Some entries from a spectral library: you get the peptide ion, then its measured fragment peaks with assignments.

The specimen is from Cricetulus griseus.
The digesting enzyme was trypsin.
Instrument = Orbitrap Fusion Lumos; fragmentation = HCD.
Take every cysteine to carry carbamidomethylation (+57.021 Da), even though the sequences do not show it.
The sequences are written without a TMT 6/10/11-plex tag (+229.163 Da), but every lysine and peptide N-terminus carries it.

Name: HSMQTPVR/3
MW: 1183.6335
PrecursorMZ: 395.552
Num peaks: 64
140.071 4
140.082 4
143.081 5
158.092 17 y1-NH3
169.134 15 int(PV-CO)
170.121 31
173.149 8
175.119 57 y1
175.124 4
175.156 4
176.160 8
178.260 96
181.097 4
184.118 23 b1²⁺
186.124 6 y3²⁺
186.153 8
188.160 5
197.129 6 int(PV)
204.632 9
205.097 4
209.172 4
213.637 10
214.155 4
215.114 5
227.634 15 b2²⁺
230.170 100 cleaved tag
240.452 4
246.150 6
248.181 48
257.162 4 y2-NH3
257.172 5
274.188 10 y2
292.130 5
322.917 4
323.927 6
330.236 5
339.235 13 a1
354.214 19 y3-NH3
356.229 5
358.896 4
359.213 6
367.230 55 b1
371.241 33 y3
376.276 17
402.255 5
426.268 8 a2
428.262 12
436.251 19 b2-H2O
454.261 54 b2
472.288 15 y4
473.328 6
515.340 4
539.295 7
544.918 4
557.305 5 a3
564.156 4
567.291 10 b3-H2O
583.320 11 y5-NH3
585.302 10 b3
600.347 8 y5
633.371 7
635.360 4
822.786 4
982.276 4
Posterior probability: 99%